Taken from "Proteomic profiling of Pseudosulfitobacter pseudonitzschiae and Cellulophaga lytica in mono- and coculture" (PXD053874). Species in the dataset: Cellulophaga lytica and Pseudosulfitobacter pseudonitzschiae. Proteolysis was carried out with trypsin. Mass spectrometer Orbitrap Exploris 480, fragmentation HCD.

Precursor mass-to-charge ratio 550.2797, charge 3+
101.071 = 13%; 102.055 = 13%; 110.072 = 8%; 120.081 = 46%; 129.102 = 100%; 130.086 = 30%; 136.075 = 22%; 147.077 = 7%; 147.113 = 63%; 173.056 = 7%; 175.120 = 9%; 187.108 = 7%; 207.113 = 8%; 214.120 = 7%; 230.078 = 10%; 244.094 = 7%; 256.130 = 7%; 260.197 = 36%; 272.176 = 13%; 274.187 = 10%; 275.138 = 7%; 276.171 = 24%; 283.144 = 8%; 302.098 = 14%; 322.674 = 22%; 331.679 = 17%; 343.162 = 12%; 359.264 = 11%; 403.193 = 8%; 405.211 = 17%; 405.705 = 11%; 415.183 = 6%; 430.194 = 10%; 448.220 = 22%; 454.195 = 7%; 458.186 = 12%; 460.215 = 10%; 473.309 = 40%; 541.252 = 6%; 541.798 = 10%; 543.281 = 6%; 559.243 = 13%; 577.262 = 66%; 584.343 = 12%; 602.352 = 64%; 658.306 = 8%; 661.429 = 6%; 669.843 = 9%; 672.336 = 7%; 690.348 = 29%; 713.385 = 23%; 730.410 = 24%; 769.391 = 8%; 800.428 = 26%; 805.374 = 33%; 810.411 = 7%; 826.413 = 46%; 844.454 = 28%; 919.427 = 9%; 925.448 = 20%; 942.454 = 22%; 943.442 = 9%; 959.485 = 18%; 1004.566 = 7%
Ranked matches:
* FKGDELDNQENVLK, probability 0.99
Mods: none; Formula: C71H113N19O26; Calculated mass: 1647.8104 Da; Error: +4.2 ppm; Share of listed intensity explained: 68%; Backbone bonds with an ion: 11 of 13; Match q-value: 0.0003; Source protein: Oligopeptidase A (Celly_2107, F0REF3); Position in protein: 243-256; Peptide ends: one end was not made by the enzyme
Identified fragments: 101.07: imm(Q) | 102.06: imm(E) | 120.08: imm(F) | 129.10: y1-H2O | 130.09: y1-NH3 | 147.11: y1 | 173.06: internal GD | 214.12: internal NV | 230.08: internal DN | 244.09: internal EN | 260.20: y2 | 276.17: b2 | 302.10: internal GDE | 343.16: internal LDN | 359.26: y3 | 403.19: b7(2+) | 415.18: internal GDEL | 430.19: internal KGDE | 448.22: b4 | 460.22: b8(2+) | 473.31: y4 | 577.26: b5 | 584.34: y5-H2O | 602.35: y5 | 672.34: b6-H2O | 690.35: b6 | 713.39: y6-NH3 | 730.41: y6 | 805.37: b7 | 844.45: y7 | 942.45: y8-NH3 | 959.49: y8